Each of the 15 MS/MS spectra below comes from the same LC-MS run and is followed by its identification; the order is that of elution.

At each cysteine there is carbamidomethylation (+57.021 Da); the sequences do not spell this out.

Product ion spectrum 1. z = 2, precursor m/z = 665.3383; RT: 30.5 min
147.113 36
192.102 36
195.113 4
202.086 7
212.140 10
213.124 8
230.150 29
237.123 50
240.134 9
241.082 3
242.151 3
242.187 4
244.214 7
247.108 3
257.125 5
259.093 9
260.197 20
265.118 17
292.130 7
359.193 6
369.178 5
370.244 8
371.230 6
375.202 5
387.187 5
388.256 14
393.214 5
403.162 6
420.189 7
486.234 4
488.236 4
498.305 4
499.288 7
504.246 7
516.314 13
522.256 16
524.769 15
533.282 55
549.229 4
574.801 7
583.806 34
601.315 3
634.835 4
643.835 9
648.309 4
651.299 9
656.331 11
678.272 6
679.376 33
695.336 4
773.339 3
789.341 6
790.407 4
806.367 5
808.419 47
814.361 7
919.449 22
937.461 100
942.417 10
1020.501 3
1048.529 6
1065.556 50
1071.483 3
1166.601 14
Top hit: YTKEEYQQLK
Match probability: 99%
Not ruled out: none in contention
What each peak is:
| m/z | ion |
|---|---|
| 147.113 | y1 |
| 212.140 | internal TK-H2O |
| 230.150 | internal TK |
| 237.123 | a2 |
| 241.082 | internal EE-H2O |
| 242.151 | internal QL |
| 242.187 | y2-H2O |
| 247.108 | b2-H2O |
| 257.125 | internal QQ |
| 259.093 | internal EE |
| 260.197 | y2 |
| 265.118 | b2 |
| 292.130 | internal YQ |
| 359.193 | internal TKE |
| 369.178 | internal KEE-H2O |
| 370.244 | y3-H2O |
| 371.230 | y3-NH3 |
| 375.202 | b3-H2O |
| 387.187 | internal KEE |
| 388.256 | y3 |
| 393.214 | b3 |
| 420.189 | internal YQQ |
| 488.236 | internal TKEE |
| 498.305 | y4-H2O |
| 499.288 | y4-NH3 |
| 504.246 | b4-H2O |
| 516.314 | y4 |
| 522.256 | b4 |
| 524.769 | y8-NH3^2+ |
| 533.282 | y8^2+ |
| 549.229 | internal EYQQ |
| 574.801 | y9-H2O^2+ |
| 583.806 | y9^2+ |
| 651.299 | b5 |
| 656.331 | precursor-H2O^2+ |
| 679.376 | y5 |
| 790.407 | y6-H2O |
| 808.419 | y6 |
| 814.361 | b6 |
| 919.449 | y7-H2O |
| 937.461 | y7 |
| 942.417 | b7 |
| 1048.529 | y8-NH3 |
| 1065.556 | y8 |
| 1166.601 | y9 |

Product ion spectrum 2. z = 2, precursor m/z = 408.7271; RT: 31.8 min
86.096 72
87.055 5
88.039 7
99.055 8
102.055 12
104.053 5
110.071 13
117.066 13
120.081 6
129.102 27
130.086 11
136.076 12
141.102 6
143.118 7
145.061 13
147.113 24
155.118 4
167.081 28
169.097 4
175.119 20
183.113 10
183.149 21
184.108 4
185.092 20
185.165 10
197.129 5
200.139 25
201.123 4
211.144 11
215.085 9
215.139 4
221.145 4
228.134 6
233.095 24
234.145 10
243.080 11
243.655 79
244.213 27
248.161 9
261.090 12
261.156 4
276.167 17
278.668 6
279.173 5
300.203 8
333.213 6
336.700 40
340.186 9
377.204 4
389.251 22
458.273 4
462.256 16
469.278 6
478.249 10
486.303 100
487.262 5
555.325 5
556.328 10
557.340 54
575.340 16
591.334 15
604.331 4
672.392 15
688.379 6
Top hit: GSPLEVSK
Match probability: 99%
Not ruled out: none in contention
What each peak is:
| m/z | ion |
|---|---|
| 86.096 | imm. L/I |
| 102.055 | imm. E |
| 117.066 | a2 |
| 129.102 | y1-H2O |
| 130.086 | y1-NH3 |
| 145.061 | b2 |
| 147.113 | y1 |
| 234.145 | y2 |
| 333.213 | y3 |
| 336.700 | y6^2+ |
| 340.186 | internal PLE |
| 462.256 | y4 |
| 575.340 | y5 |
| 672.392 | y6 |

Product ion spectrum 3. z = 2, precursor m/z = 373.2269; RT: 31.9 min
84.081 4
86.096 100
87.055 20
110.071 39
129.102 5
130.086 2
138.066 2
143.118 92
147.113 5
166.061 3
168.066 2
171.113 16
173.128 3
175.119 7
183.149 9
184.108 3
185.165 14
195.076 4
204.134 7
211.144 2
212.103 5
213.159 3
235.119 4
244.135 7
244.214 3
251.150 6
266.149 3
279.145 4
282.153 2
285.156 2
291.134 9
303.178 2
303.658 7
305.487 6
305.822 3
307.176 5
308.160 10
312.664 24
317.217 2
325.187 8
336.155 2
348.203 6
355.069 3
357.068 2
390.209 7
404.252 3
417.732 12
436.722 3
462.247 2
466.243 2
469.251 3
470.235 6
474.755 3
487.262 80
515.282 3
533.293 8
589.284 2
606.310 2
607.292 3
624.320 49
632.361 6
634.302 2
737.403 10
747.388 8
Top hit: LVESIGK
Match probability: 99%
Not ruled out: none in contention
What each peak is:
| m/z | ion |
|---|---|
| 84.081 | imm. K-NH3 |
| 86.096 | imm. L/I |
| 129.102 | y1-H2O |
| 130.086 | y1-NH3 |
| 147.113 | y1 |
| 185.165 | a2 |
| 204.134 | y2 |
| 213.159 | b2 |
| 317.217 | y3 |
| 404.252 | y4 |
| 515.282 | y5-H2O |
| 533.293 | y5 |
| 632.361 | y6 |
Probable second peptide in the scan: GLNPIHPSQR (3+, m/z 373.54): b2 171.113, y1 175.119, b3 285.156, y2 303.178, y3 390.209, y4 487.262, y5 624.320, y6 737.403

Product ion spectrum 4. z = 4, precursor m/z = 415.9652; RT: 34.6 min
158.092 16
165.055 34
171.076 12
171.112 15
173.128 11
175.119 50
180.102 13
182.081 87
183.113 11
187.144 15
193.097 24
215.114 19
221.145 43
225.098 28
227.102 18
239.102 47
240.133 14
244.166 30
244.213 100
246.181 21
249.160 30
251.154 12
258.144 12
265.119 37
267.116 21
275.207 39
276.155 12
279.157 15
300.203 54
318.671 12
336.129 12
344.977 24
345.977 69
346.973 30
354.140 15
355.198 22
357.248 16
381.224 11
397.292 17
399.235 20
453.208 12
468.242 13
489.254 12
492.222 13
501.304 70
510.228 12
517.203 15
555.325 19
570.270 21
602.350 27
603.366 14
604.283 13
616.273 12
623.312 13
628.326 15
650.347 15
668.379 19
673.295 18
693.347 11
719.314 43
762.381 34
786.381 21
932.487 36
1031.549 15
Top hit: IYESHVGICTPEKK
Match probability: 99%
Not ruled out: none in contention
What each peak is:
| m/z | ion |
|---|---|
| 249.160 | a2 |
| 251.154 | y4^2+ |
| 275.207 | y2 |
| 501.304 | y4 |
| 602.350 | y5 |
| 628.326 | y11^2+ |
| 762.381 | y6 |
| 786.381 | b7 |
| 932.487 | y8 |
| 1031.549 | y9 |

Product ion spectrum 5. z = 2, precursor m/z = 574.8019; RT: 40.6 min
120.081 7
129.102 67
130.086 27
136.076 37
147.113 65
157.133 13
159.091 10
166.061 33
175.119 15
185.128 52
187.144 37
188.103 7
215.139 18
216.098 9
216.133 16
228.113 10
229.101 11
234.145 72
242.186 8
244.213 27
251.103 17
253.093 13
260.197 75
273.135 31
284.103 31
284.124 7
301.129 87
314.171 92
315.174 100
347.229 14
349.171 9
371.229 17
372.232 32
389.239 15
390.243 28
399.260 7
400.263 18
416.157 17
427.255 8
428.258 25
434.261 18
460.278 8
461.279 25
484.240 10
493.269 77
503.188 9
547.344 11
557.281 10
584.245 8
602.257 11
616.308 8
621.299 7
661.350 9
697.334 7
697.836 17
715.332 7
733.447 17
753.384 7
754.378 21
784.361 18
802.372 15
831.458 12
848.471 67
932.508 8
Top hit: YHDSVLSISK
Match probability: 99%
Not ruled out: none in contention
What each peak is:
| m/z | ion |
|---|---|
| 129.102 | y1-H2O |
| 130.086 | y1-NH3 |
| 136.076 | imm. Y |
| 147.113 | y1 |
| 216.133 | y2-H2O |
| 234.145 | y2 |
| 253.093 | internal HD |
| 273.135 | a2 |
| 301.129 | b2 |
| 347.229 | y3 |
| 349.171 | b6-H2O^2+ |
| 416.157 | b3 |
| 434.261 | y4 |
| 493.269 | y9^2+ |
| 503.188 | b4 |
| 547.344 | y5 |
| 584.245 | b5-H2O |
| 602.257 | b5 |
| 697.334 | b6-H2O |
| 733.447 | y7 |
| 784.361 | b7-H2O |
| 802.372 | b7 |
| 848.471 | y8 |

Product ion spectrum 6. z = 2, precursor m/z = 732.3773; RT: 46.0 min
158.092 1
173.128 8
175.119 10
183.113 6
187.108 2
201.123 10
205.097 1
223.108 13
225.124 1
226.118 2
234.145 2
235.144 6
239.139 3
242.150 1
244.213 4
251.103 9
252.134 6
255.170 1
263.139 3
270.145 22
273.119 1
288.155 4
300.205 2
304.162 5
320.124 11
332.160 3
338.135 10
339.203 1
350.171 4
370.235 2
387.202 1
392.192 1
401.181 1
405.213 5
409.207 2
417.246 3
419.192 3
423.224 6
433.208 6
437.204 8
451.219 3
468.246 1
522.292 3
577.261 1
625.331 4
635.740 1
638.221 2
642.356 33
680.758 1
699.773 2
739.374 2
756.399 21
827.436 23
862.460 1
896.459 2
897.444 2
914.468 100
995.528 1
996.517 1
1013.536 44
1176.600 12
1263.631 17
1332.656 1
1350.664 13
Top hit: ISSYVSANPQIER
Match probability: 99%
Not ruled out: none in contention
What each peak is:
| m/z | ion |
|---|---|
| 158.092 | y1-NH3 |
| 173.128 | a2 |
| 175.119 | y1 |
| 183.113 | b2-H2O |
| 187.108 | internal VS |
| 201.123 | b2 |
| 223.108 | internal SY-CO |
| 226.118 | internal PQ |
| 235.144 | internal YV-CO |
| 242.150 | internal QI |
| 251.103 | internal SY |
| 263.139 | internal YV |
| 270.145 | b3-H2O |
| 273.119 | internal SAN |
| 288.155 | b3 |
| 304.162 | y2 |
| 320.124 | internal SSY-H2O |
| 332.160 | internal SYV-H2O |
| 338.135 | internal SSY |
| 339.203 | internal PQI |
| 350.171 | internal SYV |
| 405.213 | y7-H2O^2+ |
| 417.246 | y3 |
| 423.224 | a4 |
| 433.208 | b4-H2O |
| 437.204 | internal SSYV |
| 451.219 | b4 |
| 468.246 | internal PQIE |
| 625.331 | y5-NH3 |
| 642.356 | y5 |
| 739.374 | y6-NH3 |
| 756.399 | y6 |
| 827.436 | y7 |
| 896.459 | y8-H2O |
| 897.444 | y8-NH3 |
| 914.468 | y8 |
| 995.528 | y9-H2O |
| 996.517 | y9-NH3 |
| 1013.536 | y9 |
| 1176.600 | y10 |
| 1263.631 | y11 |
| 1332.656 | y12-H2O |
| 1350.664 | y12 |

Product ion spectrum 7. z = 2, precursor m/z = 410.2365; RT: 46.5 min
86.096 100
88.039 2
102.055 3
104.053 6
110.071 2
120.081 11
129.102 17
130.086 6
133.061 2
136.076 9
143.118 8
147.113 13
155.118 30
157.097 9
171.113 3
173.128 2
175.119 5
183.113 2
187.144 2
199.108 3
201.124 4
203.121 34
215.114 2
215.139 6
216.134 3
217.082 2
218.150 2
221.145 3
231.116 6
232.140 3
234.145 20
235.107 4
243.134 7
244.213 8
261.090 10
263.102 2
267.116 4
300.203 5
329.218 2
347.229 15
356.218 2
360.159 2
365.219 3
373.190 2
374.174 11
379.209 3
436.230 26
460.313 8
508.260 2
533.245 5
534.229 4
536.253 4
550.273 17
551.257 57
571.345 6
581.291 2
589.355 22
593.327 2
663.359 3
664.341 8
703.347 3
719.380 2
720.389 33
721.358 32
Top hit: VMEILSK
Match probability: 99%
Not ruled out: none in contention
What each peak is:
| m/z | ion |
|---|---|
| 86.096 | imm. L/I |
| 102.055 | imm. E |
| 104.053 | imm. M |
| 129.102 | y1-H2O |
| 130.086 | y1-NH3 |
| 147.113 | y1 |
| 173.128 | internal LS-CO |
| 183.113 | internal LS-H2O |
| 201.124 | internal LS |
| 203.121 | a2 |
| 215.139 | internal EI-CO |
| 216.134 | y2-H2O |
| 231.116 | b2 |
| 234.145 | y2 |
| 243.134 | internal EI |
| 261.090 | internal ME |
| 329.218 | y3-H2O |
| 347.229 | y3 |
| 356.218 | internal EIL |
| 360.159 | b3 |
| 374.174 | internal MEI |
| 460.313 | y4 |
| 571.345 | y5-H2O |
| 589.355 | y5 |
| 720.389 | y6 |
Probable second peptide in the scan: VGINGFGR (2+, m/z 410.23): b2 157.097, y1 175.119, y2 232.140, y3 379.209, y4 436.230, y5 550.273, y6 663.359

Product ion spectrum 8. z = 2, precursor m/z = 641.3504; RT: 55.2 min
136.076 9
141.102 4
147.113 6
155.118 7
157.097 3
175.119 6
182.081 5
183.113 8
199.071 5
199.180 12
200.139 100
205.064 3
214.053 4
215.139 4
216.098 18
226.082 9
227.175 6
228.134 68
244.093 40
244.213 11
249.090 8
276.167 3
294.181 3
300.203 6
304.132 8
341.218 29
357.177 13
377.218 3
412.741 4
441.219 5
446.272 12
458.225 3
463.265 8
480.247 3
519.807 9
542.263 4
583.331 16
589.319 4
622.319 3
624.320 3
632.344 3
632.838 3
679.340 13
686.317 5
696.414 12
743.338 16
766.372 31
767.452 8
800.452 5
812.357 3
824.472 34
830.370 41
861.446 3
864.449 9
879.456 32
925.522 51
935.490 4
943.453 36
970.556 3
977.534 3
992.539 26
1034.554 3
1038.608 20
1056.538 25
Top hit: NELTGALHGLTR
Match probability: 99%
Not ruled out: none in contention
What each peak is:
| m/z | ion |
|---|---|
| 175.119 | y1 |
| 216.098 | a2 |
| 226.082 | b2-H2O |
| 244.093 | b2 |
| 276.167 | y2 |
| 357.177 | b3 |
| 412.741 | y8^2+ |
| 446.272 | y4 |
| 458.225 | b4 |
| 463.265 | y9^2+ |
| 519.807 | y10^2+ |
| 583.331 | y5 |
| 632.344 | precursor-H2O^2+ |
| 632.838 | precursor-NH3^2+ |
| 696.414 | y6 |
| 767.452 | y7 |
| 824.472 | y8 |
| 925.522 | y9 |
| 1038.608 | y10 |
Probable second peptide in the scan: NIILSGGSTM(ox)FK (2+, m/z 642.34): y1 147.113, b2 228.134, y2 294.181, b3 341.218, y3 441.219, y4 542.263, y6 686.317, y7 743.338, y8 830.370, y9 943.453, y10 1056.538

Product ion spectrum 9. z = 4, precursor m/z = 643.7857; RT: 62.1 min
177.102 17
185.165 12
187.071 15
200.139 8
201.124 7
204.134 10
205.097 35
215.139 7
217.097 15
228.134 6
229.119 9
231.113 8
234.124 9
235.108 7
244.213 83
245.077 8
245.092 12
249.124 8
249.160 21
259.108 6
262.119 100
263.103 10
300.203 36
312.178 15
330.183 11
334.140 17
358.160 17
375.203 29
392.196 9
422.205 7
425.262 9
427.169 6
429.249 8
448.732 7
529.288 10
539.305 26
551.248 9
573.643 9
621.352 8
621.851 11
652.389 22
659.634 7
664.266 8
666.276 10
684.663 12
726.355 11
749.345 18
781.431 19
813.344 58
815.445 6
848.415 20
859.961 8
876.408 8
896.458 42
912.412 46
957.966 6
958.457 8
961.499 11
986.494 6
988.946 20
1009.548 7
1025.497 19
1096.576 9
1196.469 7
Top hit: FGEFDPENHADGCSLDELNIHR
Match probability: 99%
Not ruled out: none in contention
What each peak is:
| m/z | ion |
|---|---|
| 177.102 | a2 |
| 205.097 | b2 |
| 312.178 | y2 |
| 334.140 | b3 |
| 358.160 | internal LDE |
| 425.262 | y3 |
| 448.732 | y7^2+ |
| 539.305 | y4 |
| 652.389 | y5 |
| 659.634 | y17^3+ |
| 664.266 | internal PENHAD |
| 781.431 | y6 |
| 896.458 | y7 |
| 988.946 | y17^2+ |
| 1009.548 | y8 |
| 1096.576 | y9 |
Probable second peptide in the scan: FNIVFDEM(ox)QK (2+, m/z 643.81): b2 262.119, b3 375.203, y3 422.205, y4 551.248, y5 666.276, y6 813.344, y7 912.412, y8 1025.497

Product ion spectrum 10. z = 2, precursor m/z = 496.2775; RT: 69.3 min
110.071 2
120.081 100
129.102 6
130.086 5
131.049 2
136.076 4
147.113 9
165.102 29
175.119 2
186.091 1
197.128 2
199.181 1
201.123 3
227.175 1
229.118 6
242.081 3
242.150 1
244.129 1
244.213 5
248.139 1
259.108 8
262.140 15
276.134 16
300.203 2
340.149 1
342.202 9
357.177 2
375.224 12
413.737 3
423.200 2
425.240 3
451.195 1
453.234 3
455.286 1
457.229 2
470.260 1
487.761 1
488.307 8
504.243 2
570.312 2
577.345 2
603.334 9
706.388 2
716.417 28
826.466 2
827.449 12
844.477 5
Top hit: FQLDILDK
Match probability: 99%
Not ruled out: none in contention
What each peak is:
| m/z | ion |
|---|---|
| 120.081 | imm. F |
| 129.102 | y1-H2O |
| 130.086 | y1-NH3 |
| 147.113 | y1 |
| 199.181 | internal IL-CO |
| 201.123 | internal LD-CO |
| 227.175 | internal IL |
| 229.118 | internal LD |
| 242.150 | internal QL |
| 244.129 | y2-H2O |
| 248.139 | a2 |
| 259.108 | b2-NH3 |
| 262.140 | y2 |
| 276.134 | b2 |
| 342.202 | internal LDI |
| 357.177 | internal QLD |
| 375.224 | y3 |
| 413.737 | y7-H2O^2+ |
| 455.286 | internal LDIL |
| 457.229 | internal DILD |
| 470.260 | internal QLDI |
| 487.761 | precursor-NH3^2+ |
| 488.307 | y4 |
| 504.243 | b4 |
| 603.334 | y5 |
| 716.417 | y6 |
| 826.466 | y7-H2O |
| 827.449 | y7-NH3 |
| 844.477 | y7 |

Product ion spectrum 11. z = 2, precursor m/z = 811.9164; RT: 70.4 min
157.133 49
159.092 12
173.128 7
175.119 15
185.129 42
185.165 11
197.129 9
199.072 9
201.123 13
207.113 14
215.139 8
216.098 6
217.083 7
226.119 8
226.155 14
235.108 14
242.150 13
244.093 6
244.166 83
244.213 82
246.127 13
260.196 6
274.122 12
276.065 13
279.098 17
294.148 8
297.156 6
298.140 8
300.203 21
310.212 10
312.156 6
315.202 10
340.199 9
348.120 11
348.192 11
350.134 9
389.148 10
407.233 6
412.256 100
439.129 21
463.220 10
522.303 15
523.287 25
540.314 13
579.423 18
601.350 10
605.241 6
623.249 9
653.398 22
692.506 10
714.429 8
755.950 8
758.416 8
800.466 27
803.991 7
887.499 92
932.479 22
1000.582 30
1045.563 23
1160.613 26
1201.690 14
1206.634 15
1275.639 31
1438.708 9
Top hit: LAYDCLSFIQPAPK
Match probability: 99%
Not ruled out: none in contention
What each peak is:
| m/z | ion |
|---|---|
| 157.133 | a2 |
| 173.128 | internal LS-CO |
| 185.129 | b2 |
| 201.123 | internal LS |
| 207.113 | internal AY-CO |
| 226.119 | internal QP |
| 226.155 | y2-H2O |
| 235.108 | internal AY |
| 242.150 | internal IQ |
| 244.166 | y2 |
| 246.127 | internal CL-CO |
| 274.122 | internal CL |
| 276.065 | internal DC |
| 279.098 | internal YD |
| 297.156 | internal QPA |
| 315.202 | y3 |
| 348.192 | b3 |
| 350.134 | internal AYD |
| 389.148 | internal DCL |
| 412.256 | y4 |
| 439.129 | internal YDC |
| 463.220 | b4 |
| 523.287 | y5-NH3 |
| 540.314 | y5 |
| 605.241 | b5-H2O |
| 623.249 | b5 |
| 653.398 | y6 |
| 800.466 | y7 |
| 887.499 | y8 |
| 1000.582 | y9 |
| 1160.613 | y10 |
| 1275.639 | y11 |
| 1438.708 | y12 |

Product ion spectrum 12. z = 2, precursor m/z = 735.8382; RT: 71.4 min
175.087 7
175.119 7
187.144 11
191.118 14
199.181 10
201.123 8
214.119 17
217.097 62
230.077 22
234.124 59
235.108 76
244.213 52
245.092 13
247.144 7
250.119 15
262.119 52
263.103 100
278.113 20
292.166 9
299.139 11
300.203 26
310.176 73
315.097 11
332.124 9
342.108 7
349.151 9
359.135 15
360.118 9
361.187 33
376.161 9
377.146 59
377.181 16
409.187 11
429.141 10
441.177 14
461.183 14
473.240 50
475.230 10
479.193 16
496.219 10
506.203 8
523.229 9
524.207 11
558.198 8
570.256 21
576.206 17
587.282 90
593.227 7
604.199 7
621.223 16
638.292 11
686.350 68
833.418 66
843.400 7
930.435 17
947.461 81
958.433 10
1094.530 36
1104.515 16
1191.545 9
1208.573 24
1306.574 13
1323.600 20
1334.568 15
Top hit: FDNFNFVNYYK
Match probability: 99%
Not ruled out: none in contention
What each peak is:
| m/z | ion |
|---|---|
| 214.119 | internal VN |
| 230.077 | internal DN |
| 234.124 | internal NF-CO |
| 235.108 | a2 |
| 245.092 | b2-H2O |
| 247.144 | internal FV |
| 250.119 | internal NY-CO |
| 262.119 | internal NF |
| 263.103 | b2 |
| 278.113 | internal NY |
| 292.166 | y2-H2O |
| 310.176 | y2 |
| 349.151 | a3 |
| 359.135 | b3-H2O |
| 360.118 | b3-NH3 |
| 361.187 | internal NFV |
| 376.161 | internal NFN |
| 377.146 | b3 |
| 377.181 | internal VNY |
| 409.187 | internal FNF |
| 441.177 | internal NYY |
| 473.240 | y3 |
| 475.230 | internal NFVN |
| 506.203 | b4-H2O |
| 523.229 | internal NFNF |
| 570.256 | y4-NH3 |
| 587.282 | y4 |
| 686.350 | y5 |
| 833.418 | y6 |
| 930.435 | y7-NH3 |
| 947.461 | y7 |
| 1094.530 | y8 |
| 1191.545 | y9-NH3 |
| 1208.573 | y9 |
| 1323.600 | y10 |

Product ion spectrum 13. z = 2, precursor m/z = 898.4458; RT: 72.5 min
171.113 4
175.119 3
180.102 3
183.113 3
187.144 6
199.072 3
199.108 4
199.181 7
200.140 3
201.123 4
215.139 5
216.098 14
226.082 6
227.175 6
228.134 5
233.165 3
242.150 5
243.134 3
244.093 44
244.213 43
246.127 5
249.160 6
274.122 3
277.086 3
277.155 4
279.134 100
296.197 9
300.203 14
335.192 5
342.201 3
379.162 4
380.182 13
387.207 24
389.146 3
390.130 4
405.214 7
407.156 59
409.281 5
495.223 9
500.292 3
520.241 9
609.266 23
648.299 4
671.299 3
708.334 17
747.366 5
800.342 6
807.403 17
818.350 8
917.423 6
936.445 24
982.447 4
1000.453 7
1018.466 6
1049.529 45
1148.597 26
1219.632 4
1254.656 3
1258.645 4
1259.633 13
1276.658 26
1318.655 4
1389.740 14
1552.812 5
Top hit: NEYIQVLEVVNCSTK
Match probability: 99%
Not ruled out: none in contention
What each peak is:
| m/z | ion |
|---|---|
| 200.140 | internal QV-CO |
| 215.139 | internal LE-CO |
| 216.098 | a2 |
| 226.082 | b2-H2O |
| 228.134 | internal QV |
| 242.150 | internal IQ |
| 243.134 | internal LE |
| 244.093 | b2 |
| 249.160 | internal YI-CO |
| 277.155 | internal YI |
| 335.192 | y3 |
| 342.201 | internal VLE |
| 379.162 | a3 |
| 389.146 | b3-H2O |
| 390.130 | b3-NH3 |
| 405.214 | internal YIQ |
| 407.156 | b3 |
| 495.223 | y4 |
| 520.241 | b4 |
| 609.266 | y5 |
| 648.299 | b5 |
| 708.334 | y6 |
| 747.366 | b6 |
| 807.403 | y7 |
| 936.445 | y8 |
| 1049.529 | y9 |
| 1148.597 | y10 |
| 1258.645 | y11-H2O |
| 1259.633 | y11-NH3 |
| 1276.658 | y11 |
| 1389.740 | y12 |
| 1552.812 | y13 |

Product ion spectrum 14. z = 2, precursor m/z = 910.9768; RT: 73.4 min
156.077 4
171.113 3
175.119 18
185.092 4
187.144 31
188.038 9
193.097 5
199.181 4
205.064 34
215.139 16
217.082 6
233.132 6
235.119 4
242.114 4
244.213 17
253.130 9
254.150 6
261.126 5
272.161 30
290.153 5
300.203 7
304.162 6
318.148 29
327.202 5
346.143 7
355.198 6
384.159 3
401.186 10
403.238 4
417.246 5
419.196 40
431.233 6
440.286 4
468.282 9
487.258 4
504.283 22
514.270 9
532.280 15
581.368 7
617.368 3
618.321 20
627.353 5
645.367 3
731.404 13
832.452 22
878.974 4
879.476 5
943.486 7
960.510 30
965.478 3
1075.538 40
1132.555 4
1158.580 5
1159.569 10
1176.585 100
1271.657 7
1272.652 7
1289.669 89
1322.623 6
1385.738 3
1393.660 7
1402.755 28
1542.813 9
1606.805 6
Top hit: TLGM(ox)ILTDQTINSLER
Match probability: 99%
Not ruled out: none in contention
What each peak is:
| m/z | ion |
|---|---|
| 171.113 | internal LG |
| 175.119 | y1 |
| 187.144 | a2 |
| 205.064 | internal GM(ox) |
| 215.139 | b2 |
| 217.082 | internal TD |
| 233.132 | internal M(ox)I-CO |
| 254.150 | b3-H2O |
| 261.126 | internal M(ox)I |
| 272.161 | b3 |
| 304.162 | y2 |
| 318.148 | internal LGM(ox) |
| 355.198 | b4-CH4SO |
| 401.186 | b4-H2O |
| 417.246 | y3 |
| 419.196 | b4 |
| 431.233 | internal LGM(ox)I |
| 468.282 | b5-CH4SO |
| 504.283 | y4 |
| 514.270 | b5-H2O |
| 532.280 | b5 |
| 581.368 | b6-CH4SO |
| 617.368 | a6 |
| 618.321 | y5 |
| 627.353 | b6-H2O |
| 645.367 | b6 |
| 731.404 | y6 |
| 832.452 | y7 |
| 878.974 | precursor-CH4SO^2+ |
| 879.476 | precursor-CH4SO^2+ isotope |
| 943.486 | y8-NH3 |
| 960.510 | y8 |
| 1075.538 | y9 |
| 1158.580 | y10-H2O |
| 1159.569 | y10-NH3 |
| 1176.585 | y10 |
| 1271.657 | y11-H2O |
| 1272.652 | y11-NH3 |
| 1289.669 | y11 |
| 1385.738 | y12-NH3 |
| 1402.755 | y12 |
| 1542.813 | y14-CH4SO |
| 1606.805 | y14 |

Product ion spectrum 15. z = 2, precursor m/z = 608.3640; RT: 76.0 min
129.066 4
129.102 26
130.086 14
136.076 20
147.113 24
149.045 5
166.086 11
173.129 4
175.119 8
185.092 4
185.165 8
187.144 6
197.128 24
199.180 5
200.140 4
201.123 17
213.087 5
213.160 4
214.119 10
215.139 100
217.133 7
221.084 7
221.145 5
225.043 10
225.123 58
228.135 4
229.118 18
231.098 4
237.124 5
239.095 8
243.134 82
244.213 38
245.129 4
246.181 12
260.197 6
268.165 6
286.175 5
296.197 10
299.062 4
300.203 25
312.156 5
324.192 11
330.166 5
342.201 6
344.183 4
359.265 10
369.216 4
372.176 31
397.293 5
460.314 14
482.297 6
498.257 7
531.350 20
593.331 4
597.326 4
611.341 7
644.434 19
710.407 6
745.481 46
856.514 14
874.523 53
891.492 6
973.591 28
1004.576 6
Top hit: ELVETLATLVK
Match probability: 99%
Not ruled out: none in contention
What each peak is:
| m/z | ion |
|---|---|
| 129.102 | y1-H2O |
| 130.086 | y1-NH3 |
| 147.113 | y1 |
| 185.165 | internal LV-CO |
| 201.123 | internal VE-CO |
| 213.087 | internal ET-H2O |
| 213.160 | internal LV |
| 215.139 | a2 |
| 225.123 | b2-H2O |
| 229.118 | internal VE |
| 231.098 | internal ET |
| 243.134 | b2 |
| 246.181 | y2 |
| 268.165 | internal TLA-H2O |
| 286.175 | internal TLA |
| 312.156 | internal VET-H2O |
| 324.192 | b3-H2O |
| 330.166 | internal VET |
| 342.201 | b3 |
| 344.183 | internal ETL |
| 359.265 | y3 |
| 460.314 | y4 |
| 531.350 | y5 |
| 644.434 | y6 |
| 745.481 | y7 |
| 856.514 | y8-H2O |
| 874.523 | y8 |
| 973.591 | y9 |

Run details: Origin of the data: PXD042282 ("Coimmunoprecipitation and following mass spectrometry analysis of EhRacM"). The sample comes from Entamoeba histolytica HM-1:IMSS. Sample conditions: strain: HM-1:IMSS; material: trophozoites; genotype: empty vector (pEhEx-HA mock); treatment: DSP crosslinking; medium: BIS medium; extract: anti-HA co-immunoprecipitation eluate. Protease used: trypsin. These spectra were measured on Orbitrap Fusion Lumos.